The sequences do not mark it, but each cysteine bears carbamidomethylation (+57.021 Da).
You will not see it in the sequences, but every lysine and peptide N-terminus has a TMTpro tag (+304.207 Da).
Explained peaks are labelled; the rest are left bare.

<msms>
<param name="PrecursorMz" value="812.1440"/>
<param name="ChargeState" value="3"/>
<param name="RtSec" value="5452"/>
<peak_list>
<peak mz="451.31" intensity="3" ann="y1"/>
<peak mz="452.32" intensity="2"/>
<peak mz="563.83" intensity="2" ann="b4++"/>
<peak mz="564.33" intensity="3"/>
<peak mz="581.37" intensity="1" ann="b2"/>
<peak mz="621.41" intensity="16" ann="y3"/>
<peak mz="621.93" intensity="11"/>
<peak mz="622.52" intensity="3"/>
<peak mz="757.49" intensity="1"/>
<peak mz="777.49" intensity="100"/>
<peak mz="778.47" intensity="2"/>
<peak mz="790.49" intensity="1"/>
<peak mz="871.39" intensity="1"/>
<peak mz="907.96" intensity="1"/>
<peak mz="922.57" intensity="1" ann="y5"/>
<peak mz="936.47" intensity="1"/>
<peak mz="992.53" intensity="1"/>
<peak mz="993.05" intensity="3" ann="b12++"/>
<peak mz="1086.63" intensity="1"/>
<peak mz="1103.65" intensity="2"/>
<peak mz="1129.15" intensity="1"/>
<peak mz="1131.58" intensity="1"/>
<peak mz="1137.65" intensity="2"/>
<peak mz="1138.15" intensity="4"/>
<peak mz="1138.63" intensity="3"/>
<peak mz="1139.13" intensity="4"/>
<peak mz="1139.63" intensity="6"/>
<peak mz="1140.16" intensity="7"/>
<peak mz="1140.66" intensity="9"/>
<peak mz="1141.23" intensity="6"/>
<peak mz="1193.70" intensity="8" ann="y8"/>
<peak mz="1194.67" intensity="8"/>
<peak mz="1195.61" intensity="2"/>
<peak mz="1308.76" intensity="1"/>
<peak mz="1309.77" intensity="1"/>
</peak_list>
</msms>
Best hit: FELKN(deam)GTLDWGLK
Confidence in the match: leaning, 80%
Precursor neutral mass: 2433.410 Da

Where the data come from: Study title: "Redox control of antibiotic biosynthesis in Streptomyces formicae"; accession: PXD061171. Organism: Streptomyces formicae. Recorded for this sample: material: whole-cell biomass; medium: SFM agar; time: 5 days growth. Proteins were cut into peptides with trypsin. Fragment spectra were generated by CID and measured on Orbitrap Eclipse. MS2 resolution: low (0.5 m/z tolerance).